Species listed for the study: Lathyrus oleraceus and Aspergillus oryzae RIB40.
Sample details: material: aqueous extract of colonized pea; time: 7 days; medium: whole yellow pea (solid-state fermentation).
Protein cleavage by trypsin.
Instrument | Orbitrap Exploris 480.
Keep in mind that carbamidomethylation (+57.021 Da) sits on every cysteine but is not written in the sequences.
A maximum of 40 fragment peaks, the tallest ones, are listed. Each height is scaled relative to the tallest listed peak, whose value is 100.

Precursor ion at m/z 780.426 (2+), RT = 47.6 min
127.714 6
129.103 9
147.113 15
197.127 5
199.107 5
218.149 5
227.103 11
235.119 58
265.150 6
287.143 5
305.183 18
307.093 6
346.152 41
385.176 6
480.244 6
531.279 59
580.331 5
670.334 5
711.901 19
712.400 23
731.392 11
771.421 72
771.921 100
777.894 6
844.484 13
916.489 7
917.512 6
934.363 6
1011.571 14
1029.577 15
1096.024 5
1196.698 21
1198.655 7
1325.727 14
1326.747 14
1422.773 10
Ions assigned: 771.921 (p-NH3^2+), 771.421 (p-H2O^2+), 531.279 (y5), 235.119 (b2), 346.152 (b3-H2O), 712.400 (y14^2+ M+1), 1196.698 (y12), 711.901 (y14^2+), 305.183 (y3), 147.113 (y1), 1029.577 (b10), 1325.727 (y13), 1011.571 (b10-H2O), 844.484 (y8), 227.103 (internal-PE), 731.392 (y7), 1422.773 (y14), 129.103 (y1-H2O), 916.489 (b9), 385.176 (internal-PESA), 480.244 (internal-PEGPV), 197.127 (internal-PV), 218.149 (y2), 199.107 (internal-PE-CO)
Rank 1: HPEGPVVISIPESAK - 99%
Molecular formula: C70H114N18O22 | Theoretical neutral mass: 1558.8355 Da | Matched intensity: 88% | Cleavages seen: 10 of 14 | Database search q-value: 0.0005 | Source protein: DNA, SC111 (AO090701000238, Q2U8Z1) | Position in protein: 9-23 | Order taken from the database: G4-V7, P11-E12